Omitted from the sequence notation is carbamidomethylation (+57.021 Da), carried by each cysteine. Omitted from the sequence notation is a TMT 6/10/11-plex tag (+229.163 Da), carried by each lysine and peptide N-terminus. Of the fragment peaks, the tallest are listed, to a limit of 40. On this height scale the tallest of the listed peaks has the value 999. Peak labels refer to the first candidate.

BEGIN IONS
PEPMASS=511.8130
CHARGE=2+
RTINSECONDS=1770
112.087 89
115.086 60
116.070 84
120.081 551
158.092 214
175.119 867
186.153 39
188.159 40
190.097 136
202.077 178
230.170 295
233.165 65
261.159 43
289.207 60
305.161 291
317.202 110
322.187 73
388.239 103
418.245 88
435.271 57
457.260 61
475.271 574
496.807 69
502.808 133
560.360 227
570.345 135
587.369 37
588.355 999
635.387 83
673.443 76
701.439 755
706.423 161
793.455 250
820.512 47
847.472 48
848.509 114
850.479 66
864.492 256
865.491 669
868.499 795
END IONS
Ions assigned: imm. R-NH3 at 112.087, imm. F at 120.081, y(1)-NH3 at 158.092, y(1) at 175.119, whole tag at 230.170, LF-CO internal at 233.165, LF internal at 261.159, a(1) at 289.207, y(2)-NH3 at 305.161, b(1) at 317.202, y(2) at 322.187, b(2) at 388.239, y(3)-NH3 at 418.245, y(3) at 435.271, b(3)-H2O at 457.260, b(3) at 475.271, prec-H2O^2 at 502.808, a(4) at 560.360, b(4)-H2O at 570.345, b(4) at 588.355, y(5) at 635.387, a(5) at 673.443, b(5) at 701.439, y(6) at 706.423, a(6) at 820.512, b(6) at 848.509
Sequences that fit:
* SASILFR - 0.99
Mods: only the fixed ones; Formula: C44[13C]4H80N11[15N]O12; Error: -0.9 ppm; Cleavage: one end was not made by the enzyme; Order not fixed by the main ion series: none

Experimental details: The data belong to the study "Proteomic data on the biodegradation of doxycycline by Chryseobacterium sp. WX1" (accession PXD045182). Species of origin: Chryseobacterium sp. P567. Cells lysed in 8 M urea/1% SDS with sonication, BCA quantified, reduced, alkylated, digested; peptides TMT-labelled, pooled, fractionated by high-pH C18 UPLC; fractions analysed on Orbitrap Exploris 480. Experimental condition: strain: WX1; material: cells; time: 24 h; medium: doxycycline degradation medium. The sample was digested using trypsin. Acquisition: HCD on Orbitrap Exploris 480.